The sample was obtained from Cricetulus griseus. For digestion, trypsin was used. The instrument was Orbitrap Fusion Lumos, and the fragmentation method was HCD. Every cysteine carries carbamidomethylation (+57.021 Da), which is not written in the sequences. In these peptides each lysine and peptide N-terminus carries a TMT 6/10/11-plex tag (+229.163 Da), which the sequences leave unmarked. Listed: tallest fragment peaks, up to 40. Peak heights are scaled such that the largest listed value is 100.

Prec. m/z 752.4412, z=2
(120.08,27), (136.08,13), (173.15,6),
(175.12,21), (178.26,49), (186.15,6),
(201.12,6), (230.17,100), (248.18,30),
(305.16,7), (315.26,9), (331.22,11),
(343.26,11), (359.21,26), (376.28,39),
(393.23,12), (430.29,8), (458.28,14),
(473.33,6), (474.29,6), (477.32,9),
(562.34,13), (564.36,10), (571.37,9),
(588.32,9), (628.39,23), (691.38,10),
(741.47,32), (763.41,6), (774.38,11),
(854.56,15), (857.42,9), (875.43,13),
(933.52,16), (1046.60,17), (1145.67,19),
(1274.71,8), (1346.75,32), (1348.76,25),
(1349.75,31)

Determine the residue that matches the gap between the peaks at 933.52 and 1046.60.
The gap equals 113.08 and corresponds to leucine or isoleucine (L/I), which has a residue mass of 113.08.

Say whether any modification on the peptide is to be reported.
No, there is none to report.

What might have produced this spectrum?
EVLGLLQEAFR, near certain

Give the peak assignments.
120.08 immonium F; 175.12 y1; 230.17 whole tag; 305.16 y2-NH3; 331.22 a1; 359.21 b1; 393.23 y3; 430.29 a2; 458.28 b2; 571.37 b3; 628.39 b4; 741.47 b5; 763.41 y6; 854.56 b6; 933.52 y8; 1046.60 y9; 1145.67 y10

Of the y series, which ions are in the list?
y1, y3, y6, y8, y9 and y10.

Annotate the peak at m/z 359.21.
The peak at m/z 359.21 is the ion b1, which here means the first residue (E), charge 1+.

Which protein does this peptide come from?
E3 ubiquitin-protein ligase (LOC100755415, A0A8C2LHR9), residues 591 to 601.